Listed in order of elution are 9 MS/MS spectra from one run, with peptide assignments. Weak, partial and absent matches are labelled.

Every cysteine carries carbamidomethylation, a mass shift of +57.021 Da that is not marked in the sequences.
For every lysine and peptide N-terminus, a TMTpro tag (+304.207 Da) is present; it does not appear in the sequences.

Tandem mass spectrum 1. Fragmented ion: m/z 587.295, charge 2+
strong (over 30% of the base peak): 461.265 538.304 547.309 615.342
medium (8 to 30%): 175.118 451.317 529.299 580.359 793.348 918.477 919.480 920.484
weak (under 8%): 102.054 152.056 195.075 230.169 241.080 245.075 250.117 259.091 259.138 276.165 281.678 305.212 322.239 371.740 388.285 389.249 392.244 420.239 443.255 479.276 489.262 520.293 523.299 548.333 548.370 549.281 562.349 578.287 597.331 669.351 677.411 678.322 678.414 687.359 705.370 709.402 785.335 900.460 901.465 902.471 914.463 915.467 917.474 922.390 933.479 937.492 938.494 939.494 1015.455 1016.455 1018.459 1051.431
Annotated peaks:
- precursor-H3PO4^2, 538.304
- y5, 615.342
- b2-H3PO4, 461.265
- y1, 175.118
- precursor-H2O^2, 578.287
- Imm-E, 102.054
- y3, 389.249
- y2, 276.165
- cleaved tag, 305.212
- b4, 785.335
- y2-NH3, 259.138
- b4-H3PO4, 687.359
- y5-H2O, 597.331
- b1, 392.244
Call: SS[+79.9663]PELTR (very strong)

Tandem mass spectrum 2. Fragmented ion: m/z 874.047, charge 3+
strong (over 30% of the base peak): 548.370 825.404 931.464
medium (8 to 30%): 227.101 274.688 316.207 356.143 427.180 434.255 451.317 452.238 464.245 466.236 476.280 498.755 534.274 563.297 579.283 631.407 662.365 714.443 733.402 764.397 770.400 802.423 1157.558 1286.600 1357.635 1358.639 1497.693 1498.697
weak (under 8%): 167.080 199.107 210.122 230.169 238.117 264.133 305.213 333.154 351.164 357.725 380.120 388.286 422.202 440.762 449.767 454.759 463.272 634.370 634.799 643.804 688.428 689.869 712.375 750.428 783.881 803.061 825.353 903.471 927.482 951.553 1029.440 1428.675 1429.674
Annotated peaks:
- y2, 548.370
- b6-H3PO4, 931.464
- b3, 662.365
- y3-H3PO4, 631.407
- int(EPE), 356.143
- y1, 451.317
- b2, 563.297
- y3-H3PO4^2, 316.207
- b5-H3PO4, 802.423
- b4, 733.402
- y5^2, 464.245
- b9-H3PO4, 1286.600
- b10-H3PO4 13C, 1358.639
- int(EP), 227.101
- y6-H3PO4^2, 498.755
- b10-H3PO4, 1357.635
- b8-H3PO4, 1157.558
- y2^2, 274.688
- y7-H3PO4^2, 534.274
- b1, 434.255
- int(PEEA), 427.180
- cleaved tag, 305.213
- b11-H3PO4 13C, 1429.674
- b11-H3PO4, 1428.675
- y5, 927.482
- int(PTT[+79.9663]), 380.120
- int(PT), 199.107
- a3, 634.370
- b6, 1029.440
Call: EEVAS[+79.9663]EPEEAAS[+79.9663]PTT[+79.9663]PK (very strong)

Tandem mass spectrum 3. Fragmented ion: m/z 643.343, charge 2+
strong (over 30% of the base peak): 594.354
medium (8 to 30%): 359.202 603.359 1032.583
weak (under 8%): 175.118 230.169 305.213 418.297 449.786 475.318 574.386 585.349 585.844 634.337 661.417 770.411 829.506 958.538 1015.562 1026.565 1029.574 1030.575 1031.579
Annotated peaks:
- precursor-H3PO4^2, 594.354
- y3, 359.202
- b6-H3PO4, 829.506
- y8-H3PO4, 770.411
- b1, 418.297
- b3, 574.386
- y1, 175.118
- b4, 661.417
- precursor-H2O^2, 634.337
- cleaved tag, 305.213
- b2, 475.318
Call: LGVSVS[+79.9663]PSR (strong)

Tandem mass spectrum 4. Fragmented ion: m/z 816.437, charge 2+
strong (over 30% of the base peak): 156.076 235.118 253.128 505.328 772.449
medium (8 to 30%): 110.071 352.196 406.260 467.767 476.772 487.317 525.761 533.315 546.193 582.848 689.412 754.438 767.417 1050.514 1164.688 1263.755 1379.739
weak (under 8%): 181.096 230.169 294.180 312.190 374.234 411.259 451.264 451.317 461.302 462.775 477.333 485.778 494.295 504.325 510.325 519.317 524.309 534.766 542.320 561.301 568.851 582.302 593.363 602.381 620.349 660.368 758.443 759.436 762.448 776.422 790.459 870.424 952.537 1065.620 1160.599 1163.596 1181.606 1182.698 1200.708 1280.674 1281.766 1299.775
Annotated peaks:
- y2, 253.128
- b2, 505.328
- b5-H3PO4, 772.449
- y2-H2O, 235.118
- y1, 156.076
- b1, 406.260
- y3, 352.196
- b4, 689.412
- b7-H2O, 1050.514
- b2-H2O, 487.317
- Imm-H, 110.071
- b10, 1379.739
- b9, 1280.674
- int(PTLV), 411.259
- y7, 762.448
- a2, 477.333
- b9-H3PO4, 1182.698
- b10-H3PO4, 1281.766
- b3, 602.381
- int(PTLVV), 510.325
- b8-H2O, 1163.596
- b5, 870.424
- b8, 1181.606
- int(PTL), 312.190
- y4, 451.264
- int(PTL-H2O), 294.180
Call: TVPST[+79.9663]PTLVVPH (strong)

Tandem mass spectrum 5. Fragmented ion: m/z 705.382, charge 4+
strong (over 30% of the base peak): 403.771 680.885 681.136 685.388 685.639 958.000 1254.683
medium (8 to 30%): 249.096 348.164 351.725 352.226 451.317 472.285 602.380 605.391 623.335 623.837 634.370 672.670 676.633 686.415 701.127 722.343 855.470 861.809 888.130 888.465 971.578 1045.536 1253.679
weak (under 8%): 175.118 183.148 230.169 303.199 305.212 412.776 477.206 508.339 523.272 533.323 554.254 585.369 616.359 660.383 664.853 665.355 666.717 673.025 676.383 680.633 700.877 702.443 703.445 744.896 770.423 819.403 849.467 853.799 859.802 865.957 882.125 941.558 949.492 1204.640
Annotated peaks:
- precursor-H3PO4^4 13C, 681.136
- precursor-H3PO4^4, 680.885
- y18^2, 958.000
- b2-H3PO4^2, 403.771
- y10, 1045.536
- precursor-NH3^4, 701.127
- y14^2, 744.896
- precursor-H2O^4, 700.877
- y1, 175.118
- cleaved tag, 305.212
- b19^3, 882.125
- y10^2, 523.272
- y16^2, 865.957
- y18-NH3^2, 949.492
Call: KS[+79.9663]PSLESLSRPPSLGFGNTR (weak)

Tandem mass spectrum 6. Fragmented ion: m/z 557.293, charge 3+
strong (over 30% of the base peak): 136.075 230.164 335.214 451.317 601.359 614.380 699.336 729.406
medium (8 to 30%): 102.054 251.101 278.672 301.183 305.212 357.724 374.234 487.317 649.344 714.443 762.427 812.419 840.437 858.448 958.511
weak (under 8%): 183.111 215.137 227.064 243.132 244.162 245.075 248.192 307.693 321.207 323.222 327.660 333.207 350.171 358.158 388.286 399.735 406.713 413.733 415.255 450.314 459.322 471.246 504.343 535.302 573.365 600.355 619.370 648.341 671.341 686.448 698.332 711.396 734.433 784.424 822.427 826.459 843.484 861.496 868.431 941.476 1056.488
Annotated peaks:
- y1, 451.317
- b3, 699.336
- b3-H3PO4, 601.359
- y3, 729.406
- y2, 614.380
- Imm-Y, 136.075
- b2-H3PO4, 487.317
- y4, 858.448
- b4-H3PO4, 714.443
- b6-H3PO4, 958.511
- b4, 812.419
- y4-H2O, 840.437
- cleaved tag, 305.212
- Imm-E, 102.054
- y3-H2O, 711.396
- b6, 1056.488
- y2^2, 307.693
- int(LE), 243.132
- b5-H3PO4, 843.484
- a4, 784.424
- int(LED), 358.158
- int(LE-CO), 215.137
- a3, 671.341
- int(ED-H2O), 227.064
- int(ED), 245.075
Call: S[+79.9663]LNLEDYK (very strong)

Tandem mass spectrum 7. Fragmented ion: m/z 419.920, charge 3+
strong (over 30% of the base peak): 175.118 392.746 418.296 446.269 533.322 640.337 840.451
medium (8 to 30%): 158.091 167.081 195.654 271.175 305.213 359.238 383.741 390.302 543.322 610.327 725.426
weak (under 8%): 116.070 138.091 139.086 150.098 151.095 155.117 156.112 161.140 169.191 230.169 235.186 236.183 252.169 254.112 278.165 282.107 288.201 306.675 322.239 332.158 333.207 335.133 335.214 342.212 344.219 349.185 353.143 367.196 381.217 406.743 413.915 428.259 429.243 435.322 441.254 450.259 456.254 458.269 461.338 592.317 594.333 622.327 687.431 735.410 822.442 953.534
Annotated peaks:
- b2, 533.322
- y4, 446.269
- b1, 418.296
- y8, 840.451
- y1, 175.118
- y7, 725.426
- cleaved tag, 305.213
- a1, 390.302
- y3, 359.238
- int(S[-18.0106]P), 167.081
- y2-NH3, 271.175
- y1-NH3, 158.091
- y5, 543.322
- y2, 288.201
- int(S[-18.0106]P-CO), 139.086
- y6-H2O, 594.333
- int(IS[-18.0106]PS), 367.196
- precursor-H2O^3, 413.915
- y6^2, 306.675
- y4-H2O, 428.259
- y8-H2O, 822.442
- int(S[-18.0106]PS), 254.112
- y3-NH3, 342.212
- y4-NH3, 429.243
Call: IDIS[-18.0106]PSALR (strong)

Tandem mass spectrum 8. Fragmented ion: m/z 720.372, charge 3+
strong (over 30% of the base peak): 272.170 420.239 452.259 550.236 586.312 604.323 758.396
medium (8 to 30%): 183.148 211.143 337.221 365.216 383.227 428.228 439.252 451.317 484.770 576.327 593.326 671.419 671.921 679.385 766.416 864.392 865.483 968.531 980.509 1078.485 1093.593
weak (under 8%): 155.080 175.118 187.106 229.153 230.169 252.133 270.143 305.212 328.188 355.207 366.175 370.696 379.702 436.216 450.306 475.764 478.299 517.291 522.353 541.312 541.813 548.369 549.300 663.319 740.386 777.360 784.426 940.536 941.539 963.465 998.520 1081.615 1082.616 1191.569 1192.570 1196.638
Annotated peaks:
- b3, 604.323
- y2, 272.170
- b5, 758.396
- b1, 420.239
- y4-H3PO4, 452.259
- b3-H2O, 586.312
- y4, 550.236
- y7-H3PO4, 766.416
- y9-H3PO4, 980.509
- int(PGPLID), 593.326
- b7, 968.531
- y7, 864.392
- y9, 1078.485
- int(PL-CO), 183.148
- a3, 576.327
- y10-H3PO4, 1093.593
- int(PGPL), 365.216
- int(PLID), 439.252
- y8-H3PO4, 865.483
- int(PL), 211.143
- y6-H3PO4, 679.385
- int(PG), 155.080
- int(PGP), 252.133
- y6, 777.360
- y10 13C, 1192.570
- y5, 663.319
- y8, 963.465
- cleaved tag, 305.212
- int(PGPLI), 478.299
- b9, 1196.638
- int(PSPGPL), 549.300
- y10, 1191.569
- y1, 175.118
- b2, 517.291
- b8 13C, 1082.616
- a7 13C, 941.539
- b5-H2O, 740.386
- y3-H3PO4, 355.207
- b8, 1081.615
- a7, 940.536
- int(PSPGP), 436.216
- int(VS), 187.106
Call: DPSPGPLIDVSNIPT[+79.9663]PR (very strong)

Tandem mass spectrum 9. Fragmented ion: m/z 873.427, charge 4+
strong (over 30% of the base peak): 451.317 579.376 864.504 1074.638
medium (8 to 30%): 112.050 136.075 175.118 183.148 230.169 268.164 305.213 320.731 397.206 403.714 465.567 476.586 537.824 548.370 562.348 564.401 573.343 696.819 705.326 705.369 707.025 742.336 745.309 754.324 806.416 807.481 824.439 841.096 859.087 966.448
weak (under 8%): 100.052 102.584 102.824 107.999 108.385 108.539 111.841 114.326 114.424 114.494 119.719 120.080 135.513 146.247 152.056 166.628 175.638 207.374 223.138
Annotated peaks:
- y1, 451.317
- y5, 864.504
- y2, 579.376
- y7, 1074.638
- cleaved tag, 305.213
- y7^2, 537.824
- b4, 705.369
- b5, 806.416
- int(PIGE), 397.206
- a3, 562.348
- Imm-Y, 136.075
- b6, 966.448
- int(PIG), 268.164
- y8^2, 573.343
- y4, 807.481
- Imm-F, 120.080
Call: VEGDTCS[+79.9663]LNEFSITGSTYAPIGEVQK (weak); else VEGDTCSLNEFS[+79.9663]ITGSTYAPIGEVQK (very weak); else VEGDTCSLNEFSITGS[+79.9663]TYAPIGEVQK (very weak); else VEGDTCSLNEFSITGSTY[+79.9663]APIGEVQK (very weak)

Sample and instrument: Phosphoproteomics runs (pSer/pThr/pTyr) of TMT-labelled multiplexed samples, acquired in several TMT batches, each fractionated before LC-MS. TMT-labelled peptides enriched for phosphopeptides (pS/pT/pY), fractionated, analysed by LC-MS with a 180 min gradient. Recorded for this sample: fraction: 1. Proteolytic enzyme: trypsin. Fragment ions were generated by HCD.